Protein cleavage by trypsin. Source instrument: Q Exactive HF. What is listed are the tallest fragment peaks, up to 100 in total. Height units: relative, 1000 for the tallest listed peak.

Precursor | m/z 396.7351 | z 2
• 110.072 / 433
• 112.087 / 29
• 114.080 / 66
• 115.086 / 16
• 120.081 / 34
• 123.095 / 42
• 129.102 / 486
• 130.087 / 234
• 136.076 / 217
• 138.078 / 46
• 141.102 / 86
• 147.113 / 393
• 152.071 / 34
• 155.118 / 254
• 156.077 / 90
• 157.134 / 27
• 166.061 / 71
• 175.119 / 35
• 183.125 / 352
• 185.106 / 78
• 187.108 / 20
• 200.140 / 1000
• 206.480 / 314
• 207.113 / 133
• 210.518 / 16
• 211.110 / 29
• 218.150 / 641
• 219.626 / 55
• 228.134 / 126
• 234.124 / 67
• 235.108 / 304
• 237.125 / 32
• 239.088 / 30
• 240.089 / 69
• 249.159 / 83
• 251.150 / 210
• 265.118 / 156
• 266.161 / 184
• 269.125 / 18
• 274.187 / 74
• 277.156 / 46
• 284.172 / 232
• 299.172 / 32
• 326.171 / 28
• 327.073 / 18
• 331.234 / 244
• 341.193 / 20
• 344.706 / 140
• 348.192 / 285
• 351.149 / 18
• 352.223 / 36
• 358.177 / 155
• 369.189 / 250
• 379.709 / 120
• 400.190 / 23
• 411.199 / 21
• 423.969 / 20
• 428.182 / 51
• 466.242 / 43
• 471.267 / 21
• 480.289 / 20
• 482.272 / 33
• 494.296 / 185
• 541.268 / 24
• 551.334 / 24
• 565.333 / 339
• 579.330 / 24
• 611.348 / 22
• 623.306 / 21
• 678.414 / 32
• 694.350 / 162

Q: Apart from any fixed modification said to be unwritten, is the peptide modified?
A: No.

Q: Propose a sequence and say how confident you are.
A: NLAYIAK
Assignment confidence: almost certain, 99%
Alternatives: none close

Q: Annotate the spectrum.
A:
y1-18 129.102
y1-17 130.087
imm Y 136.076
y1 147.113
a2 200.140
b2-17 211.110
y2 218.150
b2 228.134
b3 299.172
y3 331.234
int(LAY) 348.192
y4 494.296
y5 565.333
y6 678.414

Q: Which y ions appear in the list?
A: y1, y2, y3, y4, y5 and y6.

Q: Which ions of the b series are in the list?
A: b2 and b3.